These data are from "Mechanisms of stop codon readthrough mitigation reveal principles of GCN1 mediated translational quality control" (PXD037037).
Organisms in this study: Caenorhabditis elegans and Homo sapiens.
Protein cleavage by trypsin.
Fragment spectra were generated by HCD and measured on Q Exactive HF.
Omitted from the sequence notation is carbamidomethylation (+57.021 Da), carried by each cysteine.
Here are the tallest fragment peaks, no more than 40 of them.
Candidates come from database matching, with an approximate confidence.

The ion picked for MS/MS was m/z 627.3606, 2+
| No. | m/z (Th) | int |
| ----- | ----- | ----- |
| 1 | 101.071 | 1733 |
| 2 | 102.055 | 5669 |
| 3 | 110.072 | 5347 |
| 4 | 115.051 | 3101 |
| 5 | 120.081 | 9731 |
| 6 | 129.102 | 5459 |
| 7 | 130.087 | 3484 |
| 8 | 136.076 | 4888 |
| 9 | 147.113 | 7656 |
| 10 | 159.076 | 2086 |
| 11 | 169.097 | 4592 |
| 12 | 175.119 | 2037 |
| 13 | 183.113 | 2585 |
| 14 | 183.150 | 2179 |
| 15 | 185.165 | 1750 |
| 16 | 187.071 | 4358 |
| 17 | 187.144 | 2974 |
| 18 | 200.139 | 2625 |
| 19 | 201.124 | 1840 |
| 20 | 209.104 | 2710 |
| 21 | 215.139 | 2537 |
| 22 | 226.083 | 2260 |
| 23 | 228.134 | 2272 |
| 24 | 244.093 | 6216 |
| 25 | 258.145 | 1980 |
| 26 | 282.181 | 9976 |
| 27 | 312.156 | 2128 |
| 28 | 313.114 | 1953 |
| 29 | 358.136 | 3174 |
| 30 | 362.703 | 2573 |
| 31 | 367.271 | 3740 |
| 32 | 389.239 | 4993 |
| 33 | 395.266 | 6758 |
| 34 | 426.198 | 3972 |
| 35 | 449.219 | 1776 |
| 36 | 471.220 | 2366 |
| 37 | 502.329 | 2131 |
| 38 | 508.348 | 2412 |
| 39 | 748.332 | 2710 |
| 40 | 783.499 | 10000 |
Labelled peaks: 147.113 y1 +K; 389.239 y3 +LE; 502.329 y4 +I; 783.499 y7 +PAL; 115.051 b2 +GG; 244.093 b3 +E; 358.136 b4 +N; 471.220 b5 +L; 129.102 y1-H2O; 130.087 y1-NH3; 258.145 y2-H2O; 226.083 b3-H2O; 282.181 internal-LPA; 395.266 internal-LPAL; 508.348 internal-PALIL; 102.055 imm(E)
Best hit: GGENLPALILEK, probability 99%
Formula: C56H96N14O18
Calculated monoisotopic mass: 1252.7027 Da
Source protein: Putative acid phosphatase 1 (acp-1, Q23534)
Protein's organism: Caenorhabditis elegans
Neutral mass: 1252.707 Da